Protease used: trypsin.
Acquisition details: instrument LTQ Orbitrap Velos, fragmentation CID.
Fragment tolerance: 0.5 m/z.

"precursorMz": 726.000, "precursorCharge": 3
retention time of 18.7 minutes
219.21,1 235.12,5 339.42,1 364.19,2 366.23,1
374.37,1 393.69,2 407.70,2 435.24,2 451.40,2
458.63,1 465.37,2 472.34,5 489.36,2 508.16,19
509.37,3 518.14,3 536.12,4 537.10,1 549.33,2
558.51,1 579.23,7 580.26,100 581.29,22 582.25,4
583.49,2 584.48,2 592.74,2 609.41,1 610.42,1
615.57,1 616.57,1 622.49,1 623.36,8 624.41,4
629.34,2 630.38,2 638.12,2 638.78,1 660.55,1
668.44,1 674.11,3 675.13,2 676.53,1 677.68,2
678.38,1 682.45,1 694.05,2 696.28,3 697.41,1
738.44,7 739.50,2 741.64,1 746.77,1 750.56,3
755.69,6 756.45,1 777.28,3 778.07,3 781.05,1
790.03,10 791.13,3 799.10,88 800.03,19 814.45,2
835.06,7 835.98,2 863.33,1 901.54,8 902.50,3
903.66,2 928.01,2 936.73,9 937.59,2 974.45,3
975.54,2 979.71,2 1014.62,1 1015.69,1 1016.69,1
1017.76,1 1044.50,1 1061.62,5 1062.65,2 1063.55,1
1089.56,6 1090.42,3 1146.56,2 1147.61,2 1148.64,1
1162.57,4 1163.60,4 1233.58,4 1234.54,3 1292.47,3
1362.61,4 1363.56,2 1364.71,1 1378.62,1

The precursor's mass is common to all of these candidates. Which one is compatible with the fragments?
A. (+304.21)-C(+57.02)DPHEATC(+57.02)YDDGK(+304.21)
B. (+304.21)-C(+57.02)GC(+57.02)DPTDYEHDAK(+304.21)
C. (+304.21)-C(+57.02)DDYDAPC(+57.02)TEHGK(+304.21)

(+304.21)-C(+57.02)DPHEATC(+57.02)YDDGK(+304.21), choice A. Number of matched b and y ions: 23 for A, 5 for B and 10 for C.

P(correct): 0.99
Interpreted peaks:
623.36 → y3
738.44 → y4
901.54 → y5
1061.62 → y6
1162.57 → y7
1233.58 → y8
1362.61 → y9
750.56 → y10^2+
799.10 → y11^2+
580.26 → b2
814.45 → b4
472.34 → b5^2+
777.28 → b10^2+
835.06 → b11^2+
790.03 → y11-H2O^2+
549.33 → b7-H2O^2+
629.34 → b8-H2O^2+
508.16 → b6^2+ or y2
581.29 → b2 M+1
624.41 → y3 M+1
739.50 → y4 M+1
902.50 → y5 M+1
1062.65 → y6 M+1
1163.60 → y7 M+1
1234.54 → y8 M+1
1363.56 → y9 M+1